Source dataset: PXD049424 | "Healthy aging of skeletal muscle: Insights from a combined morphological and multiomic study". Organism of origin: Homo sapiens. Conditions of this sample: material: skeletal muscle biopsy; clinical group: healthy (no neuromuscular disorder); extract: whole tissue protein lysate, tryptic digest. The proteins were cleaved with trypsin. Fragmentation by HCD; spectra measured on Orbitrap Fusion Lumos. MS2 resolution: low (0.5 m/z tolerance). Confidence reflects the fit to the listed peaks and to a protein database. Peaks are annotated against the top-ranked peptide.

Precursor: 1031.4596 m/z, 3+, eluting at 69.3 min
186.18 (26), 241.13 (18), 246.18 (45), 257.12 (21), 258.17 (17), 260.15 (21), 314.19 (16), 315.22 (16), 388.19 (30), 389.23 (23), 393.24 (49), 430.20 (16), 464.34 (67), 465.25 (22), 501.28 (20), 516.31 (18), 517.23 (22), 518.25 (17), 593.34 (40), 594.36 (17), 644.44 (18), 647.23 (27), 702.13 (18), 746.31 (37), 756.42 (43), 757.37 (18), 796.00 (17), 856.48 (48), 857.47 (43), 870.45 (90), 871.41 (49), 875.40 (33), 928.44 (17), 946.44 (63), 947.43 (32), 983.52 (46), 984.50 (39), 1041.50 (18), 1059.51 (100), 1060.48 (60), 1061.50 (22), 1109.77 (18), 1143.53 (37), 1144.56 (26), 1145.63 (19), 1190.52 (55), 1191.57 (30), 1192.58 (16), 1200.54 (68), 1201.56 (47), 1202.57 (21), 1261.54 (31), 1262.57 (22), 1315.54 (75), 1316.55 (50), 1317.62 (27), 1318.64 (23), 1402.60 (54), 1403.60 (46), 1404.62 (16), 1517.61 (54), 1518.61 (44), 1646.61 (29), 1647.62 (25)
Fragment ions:
246.18,y(2)
260.15,b(2)
393.24,y(3)
464.34,y(4)
465.25,y(4) M+1
501.28,b(4)-NH3
593.34,y(5)
594.36,y(5) M+1
647.23,b(5)
702.13,y(12)^2
746.31,b(6)
756.42,y(6)
757.37,y(6) M+1
870.45,y(7)
871.41,y(7) M+1
875.40,b(7)
928.44,b(8)-H2O
946.44,b(8)
947.43,b(8) M+1
983.52,y(8)
1041.50,b(9)-H2O
1059.51,b(9)
1060.48,b(9) M+1
1109.77,y(20)^2
1143.53,y(9)
1144.56,y(9) M+1
1190.52,b(10)
1191.57,b(10) M+1
1200.54,y(10)
1201.56,y(10) M+1
1261.54,b(11)
1262.57,b(11) M+1
1315.54,y(11)
1316.55,y(11) M+1
1402.60,y(12)
1403.60,y(12) M+1
1517.61,y(13)
1518.61,y(13) M+1
1646.61,y(14)
1647.62,y(14) M+1
Putative peptide: MKEEEVEALMAGQEDSN(+0.98)GC(+57.02)INYEAFVK
Reliability: 75%
Competing matches: MKEEEVEALMAGQEDSNGC(+57.02)IN(+0.98)YEAFVK, 25%
The peaks do not settle the modification site.
Protein: Myosin light chain 1/3, skeletal muscle isoform (MYL1, P05976)
Measured neutral mass: 3091.357 Da